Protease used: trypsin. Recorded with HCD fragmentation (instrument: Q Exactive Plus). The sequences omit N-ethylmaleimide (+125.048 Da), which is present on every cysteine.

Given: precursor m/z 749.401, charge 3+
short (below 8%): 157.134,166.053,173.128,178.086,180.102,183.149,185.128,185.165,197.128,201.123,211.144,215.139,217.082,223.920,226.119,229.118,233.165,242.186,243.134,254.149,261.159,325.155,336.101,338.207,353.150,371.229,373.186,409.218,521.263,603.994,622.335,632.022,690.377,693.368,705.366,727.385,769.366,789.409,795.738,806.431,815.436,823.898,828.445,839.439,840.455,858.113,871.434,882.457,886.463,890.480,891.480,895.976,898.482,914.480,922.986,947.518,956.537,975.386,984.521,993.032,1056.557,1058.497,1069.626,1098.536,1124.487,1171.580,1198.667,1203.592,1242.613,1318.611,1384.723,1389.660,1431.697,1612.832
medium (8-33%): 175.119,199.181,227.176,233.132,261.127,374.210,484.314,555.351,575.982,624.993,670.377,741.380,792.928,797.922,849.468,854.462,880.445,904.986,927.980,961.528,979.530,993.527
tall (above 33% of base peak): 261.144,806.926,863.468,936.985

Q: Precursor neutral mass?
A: It comes to 2245.181 Da, via (m/z − 1.00728) × 3.

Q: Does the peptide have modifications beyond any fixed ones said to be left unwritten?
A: Yes. Modification list: deamidation on N6 and oxidation on M17.

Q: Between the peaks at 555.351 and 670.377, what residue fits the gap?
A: The difference is 115.026, which corresponds to asparagine (N) with deamidation, residue mass 115.027.

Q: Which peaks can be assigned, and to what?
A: 261.144 y2 +IE | 521.263 y4 +M[Oxidation]I | 242.186 b2 +KL | 371.229 b3 +E | 484.314 b4 +I | 555.351 b5 +A | 670.377 b6 +N[Deamidated] | 828.445 b8 +GT | 956.537 b9 +K | 1069.626 b10 +L | 1198.667 b11 +E | 1384.723 b13 +GE | 1612.832 b15 +DL | 806.926 b15 2+ | 863.468 b16 2+ +I | 936.985 b17 2+ +M[Oxidation] | 993.527 b18 2+ +I | 243.134 y2-H2O | 741.380 b14-H2O 2+ | 797.922 b15-H2O 2+ | 854.462 b16-H2O 2+ | 927.980 b17-H2O 2+ | 984.521 b18-H2O 2+ | 157.134 internal-IA-CO | 185.128 internal-IA | 199.181 internal-LI-CO | 201.123 internal-DL-CO | 227.176 internal-LI | 229.118 internal-DL | 233.132 internal-IM[Oxidation]-CO | 261.127 internal-IM[Oxidation] | 374.210 internal-LIM[Oxidation]

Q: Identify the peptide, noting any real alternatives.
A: KLEIAN[Deamidated]GTKLEGEDLIM[Oxidation]IIE
Match probability: 0.99

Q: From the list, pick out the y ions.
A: y2 and y4.

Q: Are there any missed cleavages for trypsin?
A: Missed after K1 and K9; count 2.